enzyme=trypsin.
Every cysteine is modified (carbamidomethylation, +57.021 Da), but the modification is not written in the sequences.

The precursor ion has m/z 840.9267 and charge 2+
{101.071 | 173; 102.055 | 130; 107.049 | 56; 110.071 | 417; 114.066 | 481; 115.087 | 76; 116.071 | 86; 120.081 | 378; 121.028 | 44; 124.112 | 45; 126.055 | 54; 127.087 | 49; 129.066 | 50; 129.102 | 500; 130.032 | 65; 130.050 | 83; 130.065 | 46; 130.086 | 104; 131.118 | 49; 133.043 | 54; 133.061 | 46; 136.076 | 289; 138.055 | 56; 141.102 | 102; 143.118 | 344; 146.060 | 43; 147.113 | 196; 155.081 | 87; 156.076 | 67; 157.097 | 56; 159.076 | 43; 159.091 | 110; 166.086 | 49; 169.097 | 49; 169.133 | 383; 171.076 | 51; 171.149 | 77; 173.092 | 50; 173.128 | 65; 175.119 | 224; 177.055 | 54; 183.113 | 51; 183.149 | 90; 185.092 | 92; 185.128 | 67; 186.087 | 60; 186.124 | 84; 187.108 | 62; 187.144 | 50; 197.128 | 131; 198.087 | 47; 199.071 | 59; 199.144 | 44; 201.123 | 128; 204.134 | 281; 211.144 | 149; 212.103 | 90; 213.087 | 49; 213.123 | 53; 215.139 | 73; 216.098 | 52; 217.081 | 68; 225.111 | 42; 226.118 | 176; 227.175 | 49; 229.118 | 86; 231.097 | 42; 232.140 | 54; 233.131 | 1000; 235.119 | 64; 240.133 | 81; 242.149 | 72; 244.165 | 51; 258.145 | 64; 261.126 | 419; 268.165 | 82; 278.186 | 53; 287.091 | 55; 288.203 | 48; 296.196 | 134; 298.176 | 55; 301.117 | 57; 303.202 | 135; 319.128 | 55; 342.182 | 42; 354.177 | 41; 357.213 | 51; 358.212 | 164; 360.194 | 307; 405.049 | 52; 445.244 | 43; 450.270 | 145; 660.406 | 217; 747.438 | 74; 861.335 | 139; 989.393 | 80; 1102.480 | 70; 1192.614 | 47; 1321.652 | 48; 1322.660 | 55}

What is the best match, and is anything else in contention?
M(ox)IVESETQSPLFVGK
Confidence: near certain, 99%
Not ruled out: none

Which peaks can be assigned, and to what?
101.071 is Q immonium | 102.055 is E immonium | 120.081 is F immonium | 129.102 is y1-H2O | 130.086 is y1-NH3 | 147.113 is y1 | 186.124 is y2-H2O | 187.108 is y2-NH3 | 197.128 is b2-CH4SO | 204.134 is y2 | 233.131 is a2 | 261.126 is b2 | 296.196 is b3-CH4SO | 298.176 is internal-SPL | 303.202 is y3 | 342.182 is b3-H2O | 358.212 is internal-PLF | 360.194 is b3 | 445.244 is internal-SPLF | 450.270 is y4 | 660.406 is y6 | 747.438 is y7 | 1192.614 is y11 | 1321.652 is y12 | 1322.660 is y12 M+1